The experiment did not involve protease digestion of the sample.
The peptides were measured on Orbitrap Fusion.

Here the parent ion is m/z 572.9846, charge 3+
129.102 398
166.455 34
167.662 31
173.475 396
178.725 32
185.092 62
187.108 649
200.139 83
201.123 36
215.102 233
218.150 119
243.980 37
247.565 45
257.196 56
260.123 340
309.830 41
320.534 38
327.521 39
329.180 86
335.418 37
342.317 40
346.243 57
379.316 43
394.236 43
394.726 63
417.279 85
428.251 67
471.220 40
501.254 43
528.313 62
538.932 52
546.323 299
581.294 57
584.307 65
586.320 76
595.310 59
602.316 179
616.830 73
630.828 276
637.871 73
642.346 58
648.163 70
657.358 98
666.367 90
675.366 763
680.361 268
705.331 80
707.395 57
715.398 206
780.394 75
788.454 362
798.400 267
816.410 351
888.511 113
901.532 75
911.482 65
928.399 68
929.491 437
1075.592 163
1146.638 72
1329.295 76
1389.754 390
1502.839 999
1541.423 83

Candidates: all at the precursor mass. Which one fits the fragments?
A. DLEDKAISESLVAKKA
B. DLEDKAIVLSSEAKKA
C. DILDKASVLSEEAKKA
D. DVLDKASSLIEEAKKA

D, peptide DVLDKASSLIEEAKKA.

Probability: 99%
Peak assignments:
a2	187.108
y2-H2O	200.139
y2-NH3	201.123
b2	215.102
y2	218.150
KK internal	257.196
y6-H2O^2	329.180
y3	346.243
y7^2	394.726
y4	417.279
LDKA internal	428.251
y5-H2O	528.313
y5	546.323
b11^2	586.320
y12^2	637.871
b6	642.346
y6-H2O	657.358
y6	675.366
y7	788.454
b8-H2O	798.400
b8	816.410
y8	901.532
b9-H2O	911.482
b9	929.491
y10	1075.592
y11	1146.638
y13	1389.754
y14	1502.839